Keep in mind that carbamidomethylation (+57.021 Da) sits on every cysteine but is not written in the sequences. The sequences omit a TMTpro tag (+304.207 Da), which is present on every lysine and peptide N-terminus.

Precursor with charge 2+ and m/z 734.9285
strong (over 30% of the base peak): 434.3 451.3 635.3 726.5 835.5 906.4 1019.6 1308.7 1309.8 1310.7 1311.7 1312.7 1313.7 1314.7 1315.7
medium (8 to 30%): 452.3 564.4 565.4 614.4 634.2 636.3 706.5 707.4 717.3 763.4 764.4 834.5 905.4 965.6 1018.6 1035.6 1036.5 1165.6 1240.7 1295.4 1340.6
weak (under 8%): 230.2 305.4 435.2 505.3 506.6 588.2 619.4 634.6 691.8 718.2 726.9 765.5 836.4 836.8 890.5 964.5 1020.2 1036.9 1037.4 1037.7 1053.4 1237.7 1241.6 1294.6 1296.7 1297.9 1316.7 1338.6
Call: EAEEAALK (prob. 99%)
Precursor mass error: -0.4 ppm | From protein: NADH-quinone oxidoreductase subunit B (nuoB, A0ABY3WDN0) | Location: 165-172 | Taxon: Streptomyces formicae | Order not shown by the fragments: none
Annotation: 434.3 b1, 435.2 b1 isotope, 451.3 y1, 452.3 y1 isotope, 505.3 b2, 564.4 y2, 634.2 b3, 635.3 y3, 636.3 y3 isotope, 706.5 y4, 763.4 b4, 834.5 b5, 835.5 y5, 836.4 y5 isotope, 905.4 b6, 964.5 y6, 1018.6 b7 or y7-17, 1035.6 y7

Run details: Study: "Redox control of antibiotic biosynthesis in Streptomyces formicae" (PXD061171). The sample material stems from Streptomyces formicae. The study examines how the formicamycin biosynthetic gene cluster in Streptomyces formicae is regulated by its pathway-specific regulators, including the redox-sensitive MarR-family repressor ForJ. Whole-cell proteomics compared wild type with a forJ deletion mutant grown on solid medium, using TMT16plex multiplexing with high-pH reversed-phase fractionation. Recorded for this sample: material: whole-cell biomass; medium: SFM agar; time: 5 days growth. Peptides were produced with trypsin as the protease. Instrument and fragmentation method: Orbitrap Eclipse, CID. Low-resolution MS/MS; allow 0.5 m/z on fragment masses.